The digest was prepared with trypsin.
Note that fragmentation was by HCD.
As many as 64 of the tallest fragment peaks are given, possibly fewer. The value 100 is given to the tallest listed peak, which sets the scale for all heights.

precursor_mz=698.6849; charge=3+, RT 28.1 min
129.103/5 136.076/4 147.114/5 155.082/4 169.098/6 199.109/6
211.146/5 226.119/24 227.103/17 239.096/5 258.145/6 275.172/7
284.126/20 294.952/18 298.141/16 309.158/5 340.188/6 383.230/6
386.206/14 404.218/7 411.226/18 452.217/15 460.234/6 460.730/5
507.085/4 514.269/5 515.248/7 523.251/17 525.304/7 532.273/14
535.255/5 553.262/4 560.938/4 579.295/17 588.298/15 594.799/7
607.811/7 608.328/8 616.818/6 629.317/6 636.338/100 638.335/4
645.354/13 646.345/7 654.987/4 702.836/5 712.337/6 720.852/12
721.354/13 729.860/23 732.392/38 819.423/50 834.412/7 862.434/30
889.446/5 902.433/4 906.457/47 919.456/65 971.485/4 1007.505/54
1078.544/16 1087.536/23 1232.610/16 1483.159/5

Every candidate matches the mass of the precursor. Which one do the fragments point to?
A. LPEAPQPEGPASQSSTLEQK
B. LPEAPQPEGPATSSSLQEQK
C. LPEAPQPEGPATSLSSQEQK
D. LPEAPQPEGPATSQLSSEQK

Answer: B (LPEAPQPEGPATSSSLQEQK). Matched fragment ions of the b and y series: 17 for A, 21 for B, 19 for C and 18 for D.

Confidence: 0.99
Fragment assignments: y(1)-H2O = 129.10 | y(1) = 147.11 | GP internal = 155.08 | AP internal = 169.10 | PE-CO internal = 199.11 | b(2) = 211.15 | PQ internal = 226.12 | PE internal = 227.10 | y(2)-NH3 = 258.15 | y(2) = 275.17 | PEG internal = 284.13 | PEA internal = 298.14 | b(3) = 340.19 | a(4) = 383.23 | y(3)-H2O = 386.21 | y(3) = 404.22 | b(4) = 411.23 | PQPE internal = 452.22 | y(4)-H2O = 514.27 | y(4)-NH3 = 515.25 | PEAPQ internal = 523.25 | y(4) = 532.27 | PEGPAT internal = 553.26 | y(11)-H2O++ = 579.30 | y(11)++ = 588.30 | y(12)-H2O++ = 607.81 | y(12)++ = 616.82 | b(6) = 636.34 | y(5) = 645.35 | y(14)-H2O++ = 720.85 | y(14)-NH3++ = 721.35 | y(14)++ = 729.86 | y(6) = 732.39 | y(7) = 819.42 | b(8) = 862.43 | b(9)-NH3 = 902.43 | y(8) = 906.46 | b(9) = 919.46 | y(9) = 1007.51 | y(10) = 1078.54 | b(11) = 1087.54 | y(12) = 1232.61